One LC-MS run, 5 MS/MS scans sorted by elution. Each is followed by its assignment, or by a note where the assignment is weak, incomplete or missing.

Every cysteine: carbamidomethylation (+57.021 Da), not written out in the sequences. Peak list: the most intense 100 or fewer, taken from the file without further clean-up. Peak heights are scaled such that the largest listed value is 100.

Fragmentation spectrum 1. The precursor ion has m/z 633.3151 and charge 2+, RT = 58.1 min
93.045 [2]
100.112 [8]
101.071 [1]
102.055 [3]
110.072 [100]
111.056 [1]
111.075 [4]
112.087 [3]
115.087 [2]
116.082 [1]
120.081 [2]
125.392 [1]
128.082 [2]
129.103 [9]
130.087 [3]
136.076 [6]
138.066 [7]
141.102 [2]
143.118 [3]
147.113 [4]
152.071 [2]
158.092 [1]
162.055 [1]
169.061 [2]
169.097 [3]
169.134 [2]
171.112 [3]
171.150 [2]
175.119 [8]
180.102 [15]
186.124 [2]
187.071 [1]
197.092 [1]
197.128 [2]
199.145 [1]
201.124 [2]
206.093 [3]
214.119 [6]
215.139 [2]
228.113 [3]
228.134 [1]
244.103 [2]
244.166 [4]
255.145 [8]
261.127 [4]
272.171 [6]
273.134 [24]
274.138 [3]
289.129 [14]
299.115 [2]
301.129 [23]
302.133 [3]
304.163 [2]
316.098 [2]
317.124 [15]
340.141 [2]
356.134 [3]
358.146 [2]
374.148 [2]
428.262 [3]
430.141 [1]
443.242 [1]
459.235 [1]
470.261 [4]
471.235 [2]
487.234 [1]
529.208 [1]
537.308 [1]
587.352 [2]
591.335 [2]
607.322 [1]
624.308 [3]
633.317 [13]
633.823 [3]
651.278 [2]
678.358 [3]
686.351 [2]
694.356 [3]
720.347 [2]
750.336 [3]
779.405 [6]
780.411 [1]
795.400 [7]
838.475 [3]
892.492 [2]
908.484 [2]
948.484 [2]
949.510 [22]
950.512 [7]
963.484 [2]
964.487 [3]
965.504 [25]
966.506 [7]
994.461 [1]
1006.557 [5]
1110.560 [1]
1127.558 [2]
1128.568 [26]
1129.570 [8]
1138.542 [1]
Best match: no confident match

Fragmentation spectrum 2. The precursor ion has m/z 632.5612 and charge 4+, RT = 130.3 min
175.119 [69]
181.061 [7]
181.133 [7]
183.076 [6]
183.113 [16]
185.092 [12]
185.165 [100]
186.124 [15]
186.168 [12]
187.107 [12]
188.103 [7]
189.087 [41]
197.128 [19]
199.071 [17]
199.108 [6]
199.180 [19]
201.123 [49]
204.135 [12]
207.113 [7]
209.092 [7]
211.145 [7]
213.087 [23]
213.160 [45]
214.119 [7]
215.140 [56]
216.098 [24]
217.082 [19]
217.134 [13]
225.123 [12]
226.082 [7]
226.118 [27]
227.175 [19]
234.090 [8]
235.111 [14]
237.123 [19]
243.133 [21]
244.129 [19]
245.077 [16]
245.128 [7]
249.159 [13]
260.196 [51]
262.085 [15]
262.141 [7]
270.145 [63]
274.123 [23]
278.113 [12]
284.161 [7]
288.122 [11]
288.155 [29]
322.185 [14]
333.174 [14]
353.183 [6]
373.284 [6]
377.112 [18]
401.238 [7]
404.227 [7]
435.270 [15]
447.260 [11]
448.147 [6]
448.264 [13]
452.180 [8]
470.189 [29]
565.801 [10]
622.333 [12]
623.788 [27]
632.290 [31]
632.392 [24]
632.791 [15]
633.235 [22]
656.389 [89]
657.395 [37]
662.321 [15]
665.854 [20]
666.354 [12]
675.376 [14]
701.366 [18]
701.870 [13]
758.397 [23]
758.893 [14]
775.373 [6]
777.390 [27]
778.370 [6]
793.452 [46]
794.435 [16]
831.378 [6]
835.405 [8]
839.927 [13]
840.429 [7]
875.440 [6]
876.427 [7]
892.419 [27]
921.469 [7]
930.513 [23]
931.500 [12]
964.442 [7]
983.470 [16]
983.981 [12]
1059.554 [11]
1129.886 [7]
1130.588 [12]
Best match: TSVLCTDAYNASLAEHHPWVVR isolated at M+1 (prob. 99%)
Modifications: only the fixed ones; Bond coverage: 17 of 21; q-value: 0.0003; Order not fixed by the main ion series: T1-S2, P18-V21
Fragment ions: y1 175.119 | b2 189.087 | b3-18 270.145 | b3 288.155 | int(CTD) 377.112 | b4 401.238 | int(CTDA) 448.147 | y9^2 565.801 | y10^2 622.333 | y5 656.389 | y5 iso1 657.395 | b6 662.321 | y11^2 665.854 | y11^2 iso1 666.354 | y12^2 701.366 | y12^2 iso1 701.870 | y13^2 758.397 | y13^2 iso1 758.893 | y6 793.452 | y14^2 839.927 | y14^2 iso1 840.429 | y15^2 875.440 | y7 930.513 | y17^2 983.470 | y8 1059.554 | y9 1130.588

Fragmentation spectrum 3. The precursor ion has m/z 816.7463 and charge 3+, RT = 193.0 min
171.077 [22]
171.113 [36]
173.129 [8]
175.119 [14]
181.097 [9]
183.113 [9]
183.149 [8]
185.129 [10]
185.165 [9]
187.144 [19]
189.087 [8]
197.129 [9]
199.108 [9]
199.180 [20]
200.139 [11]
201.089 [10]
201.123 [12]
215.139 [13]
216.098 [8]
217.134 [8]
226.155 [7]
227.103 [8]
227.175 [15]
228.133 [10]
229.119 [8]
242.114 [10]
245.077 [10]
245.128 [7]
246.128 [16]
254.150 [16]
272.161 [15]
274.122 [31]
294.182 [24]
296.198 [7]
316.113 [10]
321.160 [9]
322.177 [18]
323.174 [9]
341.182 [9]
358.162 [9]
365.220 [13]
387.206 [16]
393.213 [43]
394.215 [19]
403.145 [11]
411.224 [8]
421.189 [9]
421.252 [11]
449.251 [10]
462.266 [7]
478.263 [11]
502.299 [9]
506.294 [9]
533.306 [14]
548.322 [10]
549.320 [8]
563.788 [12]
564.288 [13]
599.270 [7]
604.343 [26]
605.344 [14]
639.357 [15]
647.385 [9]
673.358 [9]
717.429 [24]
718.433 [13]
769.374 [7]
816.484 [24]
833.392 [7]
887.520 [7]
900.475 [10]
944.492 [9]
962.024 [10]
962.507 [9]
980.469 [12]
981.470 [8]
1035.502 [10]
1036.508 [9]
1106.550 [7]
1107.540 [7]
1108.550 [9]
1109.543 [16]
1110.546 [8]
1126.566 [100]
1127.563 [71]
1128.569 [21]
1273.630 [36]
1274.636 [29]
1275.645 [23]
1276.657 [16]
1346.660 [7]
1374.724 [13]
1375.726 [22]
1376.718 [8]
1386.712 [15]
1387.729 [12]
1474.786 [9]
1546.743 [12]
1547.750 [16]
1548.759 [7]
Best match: GLTSAEDILCLFPENFHQNLK isolated at M+2 (prob. 99%)
Modifications: only the fixed ones; Bond coverage: 9 of 20; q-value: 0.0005; Order not fixed by the main ion series: G1-L2, S4-L9, P13-E14, N15-F16, Q18-K21
Fragment ions: b2 171.113 | b3-18 254.150 | b3 272.161 | int(AED) 316.113 | b4-18 341.182 | int(EDI) 358.162 | int(ILC) 387.206 | int(SAED) 403.145 | int(CLF) 421.189 | y4 502.299 | y9^2 563.788 | y9^2 iso1 564.288 | y5 639.357 | b8-18 769.374 | b9 900.475 | y17-18^2 1035.502 | y9-18 1108.550 | y9-17 1109.543 | y9-17 iso1 1110.546 | y9 1126.566 | y9 iso1 1127.563 | y9 iso2 1128.569 | y10 1273.630 | y10 iso1 1274.636 | y10 iso2 1275.645 | y10 iso3 1276.657 | y11 1386.712 | b14 1546.743 | b14 iso1 1547.750 | b14 iso2 1548.759

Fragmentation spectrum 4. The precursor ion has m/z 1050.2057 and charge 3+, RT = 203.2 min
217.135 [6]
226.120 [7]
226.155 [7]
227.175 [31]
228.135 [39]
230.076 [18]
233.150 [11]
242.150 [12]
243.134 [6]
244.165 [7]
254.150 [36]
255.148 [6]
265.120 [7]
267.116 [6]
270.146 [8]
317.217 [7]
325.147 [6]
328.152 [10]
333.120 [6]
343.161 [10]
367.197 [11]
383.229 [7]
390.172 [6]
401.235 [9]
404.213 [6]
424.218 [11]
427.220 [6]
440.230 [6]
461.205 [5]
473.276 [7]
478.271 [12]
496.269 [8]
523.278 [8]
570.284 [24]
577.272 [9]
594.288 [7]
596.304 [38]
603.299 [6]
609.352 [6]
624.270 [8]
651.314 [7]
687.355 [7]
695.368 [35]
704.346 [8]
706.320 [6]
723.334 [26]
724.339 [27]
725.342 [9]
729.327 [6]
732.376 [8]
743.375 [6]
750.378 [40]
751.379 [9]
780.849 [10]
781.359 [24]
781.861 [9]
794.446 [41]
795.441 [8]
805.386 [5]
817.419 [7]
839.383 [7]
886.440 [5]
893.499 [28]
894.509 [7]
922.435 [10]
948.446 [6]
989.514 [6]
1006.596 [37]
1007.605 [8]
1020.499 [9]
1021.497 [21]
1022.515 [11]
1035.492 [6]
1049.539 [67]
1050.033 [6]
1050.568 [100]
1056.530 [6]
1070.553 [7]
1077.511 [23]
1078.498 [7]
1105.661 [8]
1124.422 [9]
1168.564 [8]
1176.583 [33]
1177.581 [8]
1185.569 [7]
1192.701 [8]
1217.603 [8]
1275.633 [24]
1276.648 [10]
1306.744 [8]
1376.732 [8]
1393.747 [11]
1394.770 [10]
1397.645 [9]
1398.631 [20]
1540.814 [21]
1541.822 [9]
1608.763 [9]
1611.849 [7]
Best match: EEVVHGVPTEVVCTAFSNSVLVVVTQYGK isolated at M+1 (prob. 98%)
Modifications: only the fixed ones; Bond coverage: 19 of 28; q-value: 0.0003; Order not fixed by the main ion series: E1-H5, T9-E10, C13-T14, T25-Q26, Y27-K29
Fragment ions: int(GVP) 254.150 | int(PTE) 328.152 | int(CTA) 333.120 | y3 367.197 | b8^2 424.218 | int(VPTE) 427.220 | b5 594.288 | y5 596.304 | b6 651.314 | y6 695.368 | b7-18 732.376 | b7 750.378 | b7 iso1 751.379 | y7 794.446 | y8 893.499 | y8 iso1 894.509 | y9 1006.596 | y9 iso1 1007.605 | b10 1077.511 | y10 1105.661 | b22-18^2 1168.564 | b11 1176.583 | b11 iso1 1177.581 | y11 1192.701 | b12 1275.633 | y12 1306.744 | y13-17 1376.732 | y13 1393.747 | y14 1540.814 | y14 iso1 1541.822 | y15 1611.849

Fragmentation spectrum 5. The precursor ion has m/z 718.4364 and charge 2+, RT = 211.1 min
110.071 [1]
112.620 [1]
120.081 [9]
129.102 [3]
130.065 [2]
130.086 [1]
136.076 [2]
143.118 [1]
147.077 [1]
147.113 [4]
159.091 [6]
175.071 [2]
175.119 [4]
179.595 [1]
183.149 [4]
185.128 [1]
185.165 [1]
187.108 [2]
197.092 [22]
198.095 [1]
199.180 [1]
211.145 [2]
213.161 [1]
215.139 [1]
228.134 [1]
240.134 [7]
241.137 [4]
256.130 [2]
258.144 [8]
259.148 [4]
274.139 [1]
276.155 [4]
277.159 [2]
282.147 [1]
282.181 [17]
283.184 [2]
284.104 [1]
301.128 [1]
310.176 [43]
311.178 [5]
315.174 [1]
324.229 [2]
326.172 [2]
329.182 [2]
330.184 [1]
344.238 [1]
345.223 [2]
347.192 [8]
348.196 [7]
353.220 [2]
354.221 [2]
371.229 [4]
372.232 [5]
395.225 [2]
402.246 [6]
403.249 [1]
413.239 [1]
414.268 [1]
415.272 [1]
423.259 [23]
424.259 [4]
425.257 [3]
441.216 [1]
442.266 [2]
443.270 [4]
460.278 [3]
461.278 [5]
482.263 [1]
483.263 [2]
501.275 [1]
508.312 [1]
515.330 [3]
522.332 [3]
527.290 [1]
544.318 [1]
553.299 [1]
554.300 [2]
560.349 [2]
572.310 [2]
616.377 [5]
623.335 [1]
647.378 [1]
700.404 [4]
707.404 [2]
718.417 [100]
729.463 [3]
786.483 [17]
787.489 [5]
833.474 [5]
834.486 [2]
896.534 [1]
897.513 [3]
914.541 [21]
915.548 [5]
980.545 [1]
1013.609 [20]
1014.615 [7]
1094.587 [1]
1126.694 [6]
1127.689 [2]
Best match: [+42.0106]-GPLLVQGLTLGGLR (prob. 90%)
Modifications: acetylation on the N-terminus; Precursor error: +1.7 ppm; Bond coverage: 11 of 13; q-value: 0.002; Order not fixed by the main ion series: G1-P2, G12-L13
Fragment ions: y1 175.119 | int(PL-28) 183.149 | int(LV-28) 185.165 | b2 197.092 | b2 iso1 198.095 | int(PL) 211.145 | int(LV) 213.161 | int(LT) 215.139 | int(VQ) 228.134 | a3 282.181 | a3 iso1 283.184 | b3 310.176 | b3 iso1 311.178 | int(PLL) 324.229 | int(TLGG) 329.182 | y3 345.223 | y4 402.246 | y4 iso1 403.249 | b4 423.259 | b4 iso1 424.259 | y5 515.330 | b5 522.332 | y6 616.377 | b7 707.404 | y7 729.463 | y8 786.483 | y8 iso1 787.489 | y9-18 896.534 | y9-17 897.513 | y9 914.541 | y9 iso1 915.548 | y10 1013.609 | y10 iso1 1014.615 | y11 1126.694 | y11 iso1 1127.689

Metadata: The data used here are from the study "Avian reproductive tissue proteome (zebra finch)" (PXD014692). The sample is from Taeniopygia guttata. Gonads dounced in RIPA buffer, 150 µg protein run on NuPAGE gel, 4 molecular-weight fractions per sample, in-gel trypsin digestion, StageTip desalting; EASY-nLC 1200 C18 215-min gradient, Q Exactive HF Top20 DDA, MaxQuant LFQ. Recorded for this sample: run type: fraction series; extract: RIPA buffer protein extract, SDS-PAGE in-gel tryptic digest. The enzyme used for digestion was trypsin. Fragmentation technique: HCD.